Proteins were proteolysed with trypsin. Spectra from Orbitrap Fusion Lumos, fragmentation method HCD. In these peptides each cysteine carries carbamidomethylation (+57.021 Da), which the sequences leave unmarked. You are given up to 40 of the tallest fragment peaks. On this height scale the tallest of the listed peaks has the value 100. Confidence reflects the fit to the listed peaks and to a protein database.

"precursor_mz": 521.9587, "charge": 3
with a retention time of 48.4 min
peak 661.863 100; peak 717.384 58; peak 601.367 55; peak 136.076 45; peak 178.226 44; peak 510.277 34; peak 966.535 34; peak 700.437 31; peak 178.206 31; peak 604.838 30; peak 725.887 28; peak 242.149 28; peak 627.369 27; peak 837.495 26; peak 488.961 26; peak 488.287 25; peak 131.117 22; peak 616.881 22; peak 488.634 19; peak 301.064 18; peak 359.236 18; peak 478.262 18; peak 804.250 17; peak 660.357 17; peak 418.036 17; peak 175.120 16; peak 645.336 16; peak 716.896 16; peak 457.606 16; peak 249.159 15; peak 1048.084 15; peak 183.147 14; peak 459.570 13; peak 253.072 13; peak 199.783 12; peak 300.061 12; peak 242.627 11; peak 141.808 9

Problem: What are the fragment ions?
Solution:
- y1, 175.120
- b2, 242.149
- y3, 359.236
- y4, 488.287
- y5, 601.367
- y9++, 604.838
- y10++, 661.863
- y6, 700.437
- y11-H2O++, 716.896
- y11-NH3++, 717.384
- y11++, 725.887
- y7, 837.495
- y8, 966.535

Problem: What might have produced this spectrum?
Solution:
1. LQNK(gg)EHVIEALR (99%)

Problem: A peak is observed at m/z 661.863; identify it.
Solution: The peak at m/z 661.863 is y10++: the last 10 residues (NKEHVIEALR), charge 2+.